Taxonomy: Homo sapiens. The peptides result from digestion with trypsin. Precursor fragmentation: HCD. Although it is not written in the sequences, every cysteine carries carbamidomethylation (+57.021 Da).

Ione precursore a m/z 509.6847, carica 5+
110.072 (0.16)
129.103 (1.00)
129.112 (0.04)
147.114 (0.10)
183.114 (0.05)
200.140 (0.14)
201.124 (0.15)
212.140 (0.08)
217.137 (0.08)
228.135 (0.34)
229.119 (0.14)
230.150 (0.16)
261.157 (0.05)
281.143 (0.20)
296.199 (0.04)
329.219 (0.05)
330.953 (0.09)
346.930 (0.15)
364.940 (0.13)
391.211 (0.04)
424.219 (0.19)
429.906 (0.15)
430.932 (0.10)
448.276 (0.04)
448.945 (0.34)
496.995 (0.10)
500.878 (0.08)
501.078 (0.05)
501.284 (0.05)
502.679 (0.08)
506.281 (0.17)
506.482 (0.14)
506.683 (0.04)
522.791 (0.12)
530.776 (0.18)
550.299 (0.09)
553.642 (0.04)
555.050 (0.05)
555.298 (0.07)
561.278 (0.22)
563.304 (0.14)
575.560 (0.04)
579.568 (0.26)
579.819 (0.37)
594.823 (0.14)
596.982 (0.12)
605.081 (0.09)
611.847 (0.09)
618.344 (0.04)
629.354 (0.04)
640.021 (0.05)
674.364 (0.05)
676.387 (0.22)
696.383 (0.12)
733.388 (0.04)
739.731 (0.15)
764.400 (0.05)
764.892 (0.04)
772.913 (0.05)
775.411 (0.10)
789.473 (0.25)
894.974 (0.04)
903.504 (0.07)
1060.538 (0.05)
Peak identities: 110.072 = immonium H, 129.103 = y1-H2O, 147.114 = y1, 212.140 = b2-H2O, 230.150 = b2, 261.157 = y2, 281.143 = y4++, 329.219 = b3, 424.219 = y3, 429.906 = y11+++, 501.284 = internal KMIQ, 506.281 = prec-NH3^5, 506.482 = prec-NH3^5 isotope, 506.683 = prec-NH3^5 2nd isotope, 530.776 = y9++, 561.278 = y4, 594.823 = y10++, 596.982 = y15+++, 629.354 = b11++, 674.364 = y5, 696.383 = y18+++, 764.400 = y13-NH3++, 772.913 = y13++, 775.411 = y6, 894.974 = y15++, 1060.538 = y9
First choice: TKVEVAKMIQEVKGEVTIHYNK (prob. 99%)
Modifications: none; Theoretical neutral mass: 2543.3781 Da; Explained intensity: 46%; Cleavages seen: 14 of 21; From protein: PRKCA-binding protein (PICK1, Q9NRD5); Location: 82-103; Residues whose order the peaks leave open: T1-K2, V5-K7, M8-I9, Q10-E11, G14-V16